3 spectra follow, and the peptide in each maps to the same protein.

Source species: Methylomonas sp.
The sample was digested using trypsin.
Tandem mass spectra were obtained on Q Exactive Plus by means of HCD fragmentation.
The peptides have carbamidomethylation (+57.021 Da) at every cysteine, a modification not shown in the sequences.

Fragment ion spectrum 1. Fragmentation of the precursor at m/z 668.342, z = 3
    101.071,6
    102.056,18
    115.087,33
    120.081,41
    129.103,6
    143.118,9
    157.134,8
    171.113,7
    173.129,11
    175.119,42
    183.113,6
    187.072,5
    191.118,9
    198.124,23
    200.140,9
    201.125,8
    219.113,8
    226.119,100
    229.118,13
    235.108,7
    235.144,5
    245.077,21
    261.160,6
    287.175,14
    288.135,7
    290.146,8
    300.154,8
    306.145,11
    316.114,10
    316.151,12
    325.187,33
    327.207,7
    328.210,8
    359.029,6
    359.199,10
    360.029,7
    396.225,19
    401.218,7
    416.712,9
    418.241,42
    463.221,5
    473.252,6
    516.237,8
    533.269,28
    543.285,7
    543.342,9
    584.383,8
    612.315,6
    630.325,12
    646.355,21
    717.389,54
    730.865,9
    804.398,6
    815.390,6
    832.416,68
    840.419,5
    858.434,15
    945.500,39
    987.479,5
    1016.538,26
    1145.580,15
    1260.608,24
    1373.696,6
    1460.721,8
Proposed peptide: PQVAFSLDEALDALDKDR
Confidence in the match: 99%
Assigned peaks: 101.07 is imm(Q), 102.06 is imm(E), 120.08 is imm(F), 143.12 is VA-CO internal, 171.11 is VA internal, 173.13 is SL-CO internal, 175.12 is y1+, 183.11 is SL-H2O internal, 187.07 is DA internal, 191.12 is AF-CO internal, 198.12 is a2+, 201.13 is SL internal, 219.11 is AF internal, 226.12 is b2+, 229.12 is LD internal, 235.11 is FS internal, 245.08 is DE internal, 288.14 is AFS-H2O internal, 290.15 is y2+, 300.15 is ALD internal, 306.15 is AFS internal, 316.11 is DEA internal, 316.15 is SLD internal, 325.19 is b3+, 359.20 is y6++, 396.23 is b4+, 401.22 is y3-NH3+, 416.71 is y7++, 418.24 is y3+, 463.22 is FSLD internal, 473.25 is y8++, 516.24 is y4-NH3+, 533.27 is y4+, 612.32 is b6-H2O+, 630.33 is b6+, 646.36 is y5+, 717.39 is y6+, 730.87 is y13++, 804.40 is y14++, 815.39 is y7-NH3+, 832.42 is y7+, 840.42 is b8-H2O+, 858.43 is b8+, 945.50 is y8+, 987.48 is b9+, 1016.54 is y9+, 1145.58 is y10+, 1260.61 is y11+, 1373.70 is y12+, 1460.72 is y13+

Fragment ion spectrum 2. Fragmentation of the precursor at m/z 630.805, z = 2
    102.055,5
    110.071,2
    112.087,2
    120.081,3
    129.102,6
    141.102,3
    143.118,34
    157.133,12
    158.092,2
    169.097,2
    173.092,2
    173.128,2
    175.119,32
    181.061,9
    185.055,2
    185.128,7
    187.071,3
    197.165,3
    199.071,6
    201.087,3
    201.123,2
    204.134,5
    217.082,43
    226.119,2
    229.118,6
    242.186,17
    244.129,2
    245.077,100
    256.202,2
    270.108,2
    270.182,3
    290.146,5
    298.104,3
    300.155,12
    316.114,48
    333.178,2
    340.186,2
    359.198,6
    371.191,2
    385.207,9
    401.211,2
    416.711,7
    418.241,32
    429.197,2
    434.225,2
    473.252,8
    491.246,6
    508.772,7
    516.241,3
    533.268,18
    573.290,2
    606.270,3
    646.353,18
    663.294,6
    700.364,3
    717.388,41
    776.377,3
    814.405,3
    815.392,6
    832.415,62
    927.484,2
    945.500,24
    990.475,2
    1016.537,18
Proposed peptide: DEALDALDKDR
Confidence in the match: 99%
Assigned peaks: 102.06 is imm(E), 112.09 is imm(R-NH3), 157.13 is AL-CO internal, 158.09 is y1-NH3+, 173.09 is EA-CO internal, 175.12 is y1+, 185.13 is AL internal, 187.07 is DA internal, 201.09 is EA internal, 201.12 is LD-CO internal, 217.08 is a2+, 229.12 is LD internal, 244.13 is DK internal, 245.08 is b2+, 290.15 is y2+, 298.10 is b3-H2O+, 300.16 is ALD internal, 316.11 is b3+, 359.20 is y6++, 371.19 is ALDA internal, 401.21 is y3-NH3+, 416.71 is y7++, 418.24 is y3+, 429.20 is b4+, 473.25 is y8++, 508.77 is y9++, 516.24 is y4-NH3+, 533.27 is y4+, 573.29 is y10++, 646.35 is y5+, 700.36 is y6-NH3+, 717.39 is y6+, 814.41 is y7-H2O+, 815.39 is y7-NH3+, 832.42 is y7+, 927.48 is y8-H2O+, 945.50 is y8+, 1016.54 is y9+

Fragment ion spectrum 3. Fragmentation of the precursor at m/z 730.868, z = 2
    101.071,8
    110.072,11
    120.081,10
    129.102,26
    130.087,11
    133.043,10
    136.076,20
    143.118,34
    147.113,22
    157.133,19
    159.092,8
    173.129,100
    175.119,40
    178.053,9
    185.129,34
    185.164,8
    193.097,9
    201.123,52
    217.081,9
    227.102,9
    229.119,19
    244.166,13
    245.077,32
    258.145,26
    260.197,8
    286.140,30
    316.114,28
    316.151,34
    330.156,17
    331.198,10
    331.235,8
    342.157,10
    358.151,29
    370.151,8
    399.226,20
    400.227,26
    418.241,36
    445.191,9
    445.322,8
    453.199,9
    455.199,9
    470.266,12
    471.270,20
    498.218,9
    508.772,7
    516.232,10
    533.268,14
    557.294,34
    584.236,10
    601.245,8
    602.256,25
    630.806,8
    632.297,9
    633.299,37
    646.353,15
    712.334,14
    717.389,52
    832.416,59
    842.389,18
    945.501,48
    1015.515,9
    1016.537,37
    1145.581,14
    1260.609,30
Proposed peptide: SLDEALDALDKDR
Confidence in the match: 99%
Assigned peaks: 157.13 is AL-CO internal, 173.13 is a2+, 175.12 is y1+, 185.13 is AL internal, 201.12 is b2+, 217.08 is DE-CO internal, 229.12 is LD internal, 245.08 is DE internal, 316.11 is DEA internal, 316.15 is b3+, 400.23 is y3-H2O+, 418.24 is y3+, 445.19 is b4+, 498.22 is b5-H2O+, 508.77 is y9++, 516.23 is b5+, 533.27 is y4+, 630.81 is y11++, 646.35 is y5+, 717.39 is y6+, 832.42 is y7+, 945.50 is y8+, 1016.54 is y9+, 1145.58 is y10+, 1260.61 is y11+

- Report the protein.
  Glutamine synthetase (glnA, A0A291ILR8, Methylomonas koyamae).

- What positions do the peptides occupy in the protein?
  PQVAFSLDEALDALDKDR (409-426), SLDEALDALDKDR (414-426), DEALDALDKDR (416-426).

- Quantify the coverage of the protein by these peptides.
  Covered: 18 of 469 residues = 4%.